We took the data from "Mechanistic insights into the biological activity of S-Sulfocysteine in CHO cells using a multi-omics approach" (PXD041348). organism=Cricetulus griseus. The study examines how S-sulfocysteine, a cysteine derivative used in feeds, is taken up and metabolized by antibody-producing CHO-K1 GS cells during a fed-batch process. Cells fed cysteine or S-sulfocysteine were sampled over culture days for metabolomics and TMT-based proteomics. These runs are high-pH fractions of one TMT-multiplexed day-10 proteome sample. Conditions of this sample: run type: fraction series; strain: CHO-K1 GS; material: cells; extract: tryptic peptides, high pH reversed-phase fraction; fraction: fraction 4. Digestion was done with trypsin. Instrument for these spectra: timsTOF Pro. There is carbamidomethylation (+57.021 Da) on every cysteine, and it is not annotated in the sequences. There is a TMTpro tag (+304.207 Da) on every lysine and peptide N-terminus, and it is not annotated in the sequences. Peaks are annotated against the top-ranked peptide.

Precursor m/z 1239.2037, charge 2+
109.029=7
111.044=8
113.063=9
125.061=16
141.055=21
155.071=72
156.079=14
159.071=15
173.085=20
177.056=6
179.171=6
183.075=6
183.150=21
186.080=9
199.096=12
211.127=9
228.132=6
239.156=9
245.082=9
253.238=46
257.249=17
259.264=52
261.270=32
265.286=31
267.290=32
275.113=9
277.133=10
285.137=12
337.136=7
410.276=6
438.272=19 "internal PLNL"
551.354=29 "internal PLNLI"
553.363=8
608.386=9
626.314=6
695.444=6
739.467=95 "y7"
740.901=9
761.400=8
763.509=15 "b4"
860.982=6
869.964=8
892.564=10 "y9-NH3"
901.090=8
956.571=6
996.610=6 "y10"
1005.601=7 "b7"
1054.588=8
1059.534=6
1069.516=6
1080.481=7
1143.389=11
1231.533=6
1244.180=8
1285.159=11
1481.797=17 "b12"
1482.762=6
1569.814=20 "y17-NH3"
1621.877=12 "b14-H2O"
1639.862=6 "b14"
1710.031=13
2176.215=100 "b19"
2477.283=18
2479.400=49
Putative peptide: VIFVQGGGSGQFSAVPLNLIGL
Reliability: 0.50
Other possibilities: another sequence or form - 0.50
Measured neutral mass: 2476.393 Da